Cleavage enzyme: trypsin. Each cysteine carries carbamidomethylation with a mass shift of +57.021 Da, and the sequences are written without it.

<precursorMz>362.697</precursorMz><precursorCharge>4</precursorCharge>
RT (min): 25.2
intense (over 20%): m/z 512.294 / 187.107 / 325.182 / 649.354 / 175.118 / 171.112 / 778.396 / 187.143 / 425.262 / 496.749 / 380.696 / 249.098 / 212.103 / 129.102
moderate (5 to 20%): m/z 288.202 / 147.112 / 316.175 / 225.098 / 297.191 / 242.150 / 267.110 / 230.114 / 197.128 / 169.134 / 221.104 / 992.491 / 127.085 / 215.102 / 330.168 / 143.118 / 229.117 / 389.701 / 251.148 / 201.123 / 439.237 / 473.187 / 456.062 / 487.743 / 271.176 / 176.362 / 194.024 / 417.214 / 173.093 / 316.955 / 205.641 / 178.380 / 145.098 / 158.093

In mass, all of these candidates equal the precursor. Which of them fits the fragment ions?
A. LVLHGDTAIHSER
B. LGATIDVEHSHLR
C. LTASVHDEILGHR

B, that is, LGATIDVEHSHLR. Matched b and y ion counts: 1 for A, 13 for B and 1 for C.

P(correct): 0.99
Explained peaks: a_2 143.118; int. AT-CO 145.098; y_1-NH3 158.093; b_2 171.112; int. AT 173.093; y_1 175.118; int. DV-CO 187.107; int. ID-CO 201.123; int. GAT-H2O 212.103; int. DV 215.102; int. HS 225.098; int. ID 229.117; int. GAT 230.114; b_3 242.150; int. EH-H2O 249.098; int. HL 251.148; int. EH 267.110; y_2-NH3 271.176; y_2 288.202; y_5-H2O^2+ 316.175; y_5^2+ 325.182; int. TID 330.168; y_6-H2O^2+ 380.696; y_6^2+ 389.701; y_3 425.262; y_7^2+ 439.237; y_8-H2O^2+ 487.743; y_8^2+ 496.749; y_4 512.294; y_5 649.354; y_6 778.396; y_8 992.491